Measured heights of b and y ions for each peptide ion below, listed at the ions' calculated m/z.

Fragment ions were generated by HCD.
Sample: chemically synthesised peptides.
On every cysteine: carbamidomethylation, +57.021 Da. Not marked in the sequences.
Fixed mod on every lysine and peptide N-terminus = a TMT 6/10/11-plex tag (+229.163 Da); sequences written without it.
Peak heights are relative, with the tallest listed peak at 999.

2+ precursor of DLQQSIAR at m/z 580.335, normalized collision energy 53
175.119 (709) y1+;
246.156 (120) y2+;
345.197 (999) b1+;
359.240 (50) y3+;
446.272 (60) y4+;
458.281 (609) b2+;
574.331 (30) y5+;
586.340 (569) b3+;
702.389 (20) y6+;
714.398 (160) b4+;
801.430 (40) b5+;
815.473 (100) y7+

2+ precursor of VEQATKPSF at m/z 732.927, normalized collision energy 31
329.239 (190) b1+;
350.171 (63) y3+;
458.281 (206) b2+;
558.345 (999) b6++;
586.340 (127) b3+;
606.871 (48) b7++;
650.387 (190) b8++;
657.377 (111) b4+;
707.429 (127) y4+;
758.425 (111) b5+;
808.477 (143) y5+;
879.514 (159) y6+;
1007.572 (159) y7+;
1115.682 (63) b6+;
1136.615 (285) y8+

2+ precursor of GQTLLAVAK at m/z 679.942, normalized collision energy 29
287.192 (222) b1+;
376.276 (666) y1+;
415.250 (444) b2+;
447.313 (999) y2+;
516.298 (444) b3+;
546.381 (666) y3+;
617.418 (999) y4+;
629.382 (777) b4+;
730.502 (777) y5+;
742.466 (999) b5+;
813.503 (777) b6+;
843.586 (333) y6+;
912.572 (777) b7+;
944.634 (333) y7+;
983.609 (444) b8+;
1072.693 (111) y8+